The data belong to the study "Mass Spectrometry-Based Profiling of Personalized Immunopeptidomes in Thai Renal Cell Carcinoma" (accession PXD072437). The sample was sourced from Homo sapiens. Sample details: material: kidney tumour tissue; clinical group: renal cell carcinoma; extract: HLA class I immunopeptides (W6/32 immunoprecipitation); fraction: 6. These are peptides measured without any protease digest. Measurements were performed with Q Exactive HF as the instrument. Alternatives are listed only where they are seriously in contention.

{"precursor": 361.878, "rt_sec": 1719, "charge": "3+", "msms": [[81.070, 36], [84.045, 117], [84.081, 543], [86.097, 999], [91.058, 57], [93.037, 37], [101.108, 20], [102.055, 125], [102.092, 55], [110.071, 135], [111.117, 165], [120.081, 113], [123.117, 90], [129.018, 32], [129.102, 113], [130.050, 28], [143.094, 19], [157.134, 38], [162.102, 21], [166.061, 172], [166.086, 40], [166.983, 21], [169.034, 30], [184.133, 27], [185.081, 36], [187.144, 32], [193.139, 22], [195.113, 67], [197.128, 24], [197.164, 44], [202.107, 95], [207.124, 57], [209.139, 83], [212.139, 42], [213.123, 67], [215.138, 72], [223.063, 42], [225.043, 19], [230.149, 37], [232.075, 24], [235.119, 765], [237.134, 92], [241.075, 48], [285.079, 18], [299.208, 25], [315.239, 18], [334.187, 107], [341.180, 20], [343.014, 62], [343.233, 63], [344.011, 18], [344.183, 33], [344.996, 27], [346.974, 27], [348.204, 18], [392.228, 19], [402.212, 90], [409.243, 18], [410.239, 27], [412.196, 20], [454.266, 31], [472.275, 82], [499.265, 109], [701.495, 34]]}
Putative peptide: KTLELPHVF
Probability correct: 99%
Modified residues: none; Backbone bonds with an ion: 7 of 8; Protein's organism: Homo sapiens; Observed mass: 1082.612 Da; Order not shown by the fragments: K1-T2
Peak identities:
mz,ion
84.045,imm. E-H2O
84.081,imm. K-NH3
86.097,imm. L/I
101.108,a1
102.055,imm. E
110.071,imm. H
120.081,imm. F
166.086,y1
212.139,b2-H2O
213.123,b2-NH3
230.149,b2
315.239,a3
334.187,int(PHV)
343.233,b3
344.183,int(TLE)
348.204,int(LPH)
402.212,y3
410.239,b7 2+
454.266,b4-H2O
472.275,b4
499.265,y4